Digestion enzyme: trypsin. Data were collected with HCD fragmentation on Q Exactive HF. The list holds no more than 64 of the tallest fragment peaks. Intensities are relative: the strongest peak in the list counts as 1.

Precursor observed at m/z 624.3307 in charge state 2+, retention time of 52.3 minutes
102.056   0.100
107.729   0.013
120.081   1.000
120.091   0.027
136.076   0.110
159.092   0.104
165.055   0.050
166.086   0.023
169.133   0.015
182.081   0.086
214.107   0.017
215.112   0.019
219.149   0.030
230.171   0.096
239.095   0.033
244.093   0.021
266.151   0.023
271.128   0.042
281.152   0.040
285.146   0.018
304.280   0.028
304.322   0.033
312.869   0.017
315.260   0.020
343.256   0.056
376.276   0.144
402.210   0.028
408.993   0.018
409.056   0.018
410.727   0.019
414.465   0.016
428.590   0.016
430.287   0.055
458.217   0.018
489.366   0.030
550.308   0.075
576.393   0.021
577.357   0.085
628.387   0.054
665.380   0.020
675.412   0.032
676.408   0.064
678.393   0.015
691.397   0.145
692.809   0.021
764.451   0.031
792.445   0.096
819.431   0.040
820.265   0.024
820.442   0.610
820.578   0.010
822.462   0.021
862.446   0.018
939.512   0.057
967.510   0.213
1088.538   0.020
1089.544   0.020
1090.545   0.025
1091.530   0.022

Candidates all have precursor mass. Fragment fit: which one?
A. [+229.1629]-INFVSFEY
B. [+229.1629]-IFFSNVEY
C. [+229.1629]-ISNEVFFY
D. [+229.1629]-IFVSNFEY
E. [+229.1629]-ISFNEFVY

Answer: E ([+229.1629]-ISFNEFVY). How many b and y ions does each candidate match? 2 for A, 2 for B, 3 for C, 2 for D and 8 for E.

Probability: 0.99
Annotation:
182.081: y(1)+
281.152: y(2)+
343.256: b(1)+
430.287: b(2)+
577.357: b(3)+
691.397: b(4)+
820.442: b(5)+
967.510: b(6)+
315.260: a(1)+
792.445: a(5)+
939.512: a(6)+
244.093: internal NE
102.056: imm(E)
120.081: imm(F)
136.076: imm(Y)
230.171: cleaved tag